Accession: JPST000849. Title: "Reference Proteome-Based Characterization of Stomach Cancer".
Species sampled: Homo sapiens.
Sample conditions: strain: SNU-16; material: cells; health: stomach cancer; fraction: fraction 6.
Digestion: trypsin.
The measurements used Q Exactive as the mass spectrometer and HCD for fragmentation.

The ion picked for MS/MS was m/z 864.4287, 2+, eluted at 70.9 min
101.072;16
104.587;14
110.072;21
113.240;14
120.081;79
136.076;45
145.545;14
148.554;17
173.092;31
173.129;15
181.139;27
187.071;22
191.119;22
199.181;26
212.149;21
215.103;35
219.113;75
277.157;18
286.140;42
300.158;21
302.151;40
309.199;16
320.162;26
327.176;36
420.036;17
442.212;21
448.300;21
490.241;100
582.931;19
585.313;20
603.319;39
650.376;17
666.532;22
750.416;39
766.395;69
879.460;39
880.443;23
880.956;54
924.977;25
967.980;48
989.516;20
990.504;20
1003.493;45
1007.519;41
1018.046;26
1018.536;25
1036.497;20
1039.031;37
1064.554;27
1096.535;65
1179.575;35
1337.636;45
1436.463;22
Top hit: FATASADGQIYIYDGK[Label:13C(6)15N(2)], probability 99%
Formula: C72[13C]6H114N16[15N]2O26; Calculated mass: 1726.8294 Da; Share of listed intensity explained: 52%; Cleavages seen: 12 of 15; From protein: WD repeat-containing protein 1 (WDR1, O75083); Protein's organism: Homo sapiens; Order taken from the database: F1-A2, S5-A6, G15-K16
Peaks accounted for:
212.15  y_2
327.18  y_3
490.24  y_4
603.32  y_5
766.40  y_6
879.46  y_7
1007.52  y_8
1064.55  y_9
1179.58  y_10
1337.64  y_12
219.11  b_2
320.16  b_3
585.31  y_5-H2O
989.52  y_8-H2O
990.50  y_8-NH3
302.15  b_3-H2O
191.12  a_2
173.09  internal AT
187.07  internal AD
277.16  internal IY
101.07  immonium Q
120.08  immonium F
136.08  immonium Y